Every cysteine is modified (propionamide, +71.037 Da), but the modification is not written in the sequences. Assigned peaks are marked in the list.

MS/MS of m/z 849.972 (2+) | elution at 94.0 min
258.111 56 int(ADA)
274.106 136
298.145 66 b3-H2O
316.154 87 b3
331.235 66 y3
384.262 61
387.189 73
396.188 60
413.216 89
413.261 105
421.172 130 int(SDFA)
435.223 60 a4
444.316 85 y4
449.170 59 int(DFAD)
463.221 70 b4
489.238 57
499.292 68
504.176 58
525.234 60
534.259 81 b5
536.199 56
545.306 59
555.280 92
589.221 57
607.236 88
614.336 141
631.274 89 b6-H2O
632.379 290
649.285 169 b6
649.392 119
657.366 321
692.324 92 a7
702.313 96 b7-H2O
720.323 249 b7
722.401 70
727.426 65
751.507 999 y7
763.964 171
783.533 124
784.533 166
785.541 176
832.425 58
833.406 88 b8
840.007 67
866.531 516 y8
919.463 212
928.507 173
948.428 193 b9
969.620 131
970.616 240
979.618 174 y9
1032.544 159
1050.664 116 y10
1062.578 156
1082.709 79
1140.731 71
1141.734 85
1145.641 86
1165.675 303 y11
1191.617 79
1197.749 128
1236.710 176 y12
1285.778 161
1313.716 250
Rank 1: LSDFADALDPPLLIAK (prob. 99%)
Mods: none | Formula: C79H127N17O24 | Share of listed intensity explained: 45% | Bonds covered: 9 of 15 | Precursor neutral mass: 1697.929 Da | Residues the ladder does not order: L1-D3, P10-L12, I14-K16

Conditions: This sample is of Homo sapiens origin. Sample conditions: material: cerebral cortex; clinical group: chronic traumatic encephalopathy; extract: sarkosyl-insoluble fraction. Enzyme used for proteolysis: trypsin. What were the spectra measured on? timsTOF Pro.